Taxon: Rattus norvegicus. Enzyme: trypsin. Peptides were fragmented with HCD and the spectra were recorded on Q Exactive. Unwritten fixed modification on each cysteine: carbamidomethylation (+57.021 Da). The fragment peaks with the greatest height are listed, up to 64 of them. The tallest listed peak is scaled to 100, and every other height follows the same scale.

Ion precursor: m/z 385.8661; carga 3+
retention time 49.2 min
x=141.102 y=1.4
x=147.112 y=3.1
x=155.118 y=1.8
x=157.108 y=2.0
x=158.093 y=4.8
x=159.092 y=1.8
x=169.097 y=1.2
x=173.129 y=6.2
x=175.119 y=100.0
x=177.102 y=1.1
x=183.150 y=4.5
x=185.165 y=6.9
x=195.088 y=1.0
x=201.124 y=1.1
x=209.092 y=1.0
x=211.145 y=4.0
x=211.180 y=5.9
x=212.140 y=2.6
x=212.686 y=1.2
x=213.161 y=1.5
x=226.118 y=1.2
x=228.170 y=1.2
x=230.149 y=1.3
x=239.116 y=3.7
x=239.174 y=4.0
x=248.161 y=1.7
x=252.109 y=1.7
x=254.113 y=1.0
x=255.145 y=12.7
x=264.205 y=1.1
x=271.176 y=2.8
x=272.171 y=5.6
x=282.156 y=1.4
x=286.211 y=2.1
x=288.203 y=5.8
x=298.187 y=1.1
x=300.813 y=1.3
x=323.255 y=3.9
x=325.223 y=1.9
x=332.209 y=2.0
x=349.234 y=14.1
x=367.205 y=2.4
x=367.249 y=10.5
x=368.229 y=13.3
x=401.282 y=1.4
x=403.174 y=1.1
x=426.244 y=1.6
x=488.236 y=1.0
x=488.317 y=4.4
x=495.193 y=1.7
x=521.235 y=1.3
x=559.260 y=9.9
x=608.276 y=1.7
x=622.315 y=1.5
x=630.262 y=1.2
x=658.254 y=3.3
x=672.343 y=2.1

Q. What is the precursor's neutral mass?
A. 1154.576 Da; that is (m/z − 1.00728) times 3.

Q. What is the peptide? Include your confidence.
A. NKDYM(ox)SIIR (0.99)

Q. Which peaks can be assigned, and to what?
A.
y1-H2O 157.11
y1-NH3 158.09
int(SI-CO) 173.13
y1 175.12
int(SI) 201.12
b2-NH3 226.12
y2-NH3 271.18
y2 288.20
y4 488.32
b4 521.24

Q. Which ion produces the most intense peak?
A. For m/z 175.119, the assignment is y1: the last residue (R), charge 1+.

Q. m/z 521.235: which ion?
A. m/z 521.235 is b4: the first 4 residues (NKDY), charge 1+.

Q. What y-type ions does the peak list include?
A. y1, y2 and y4.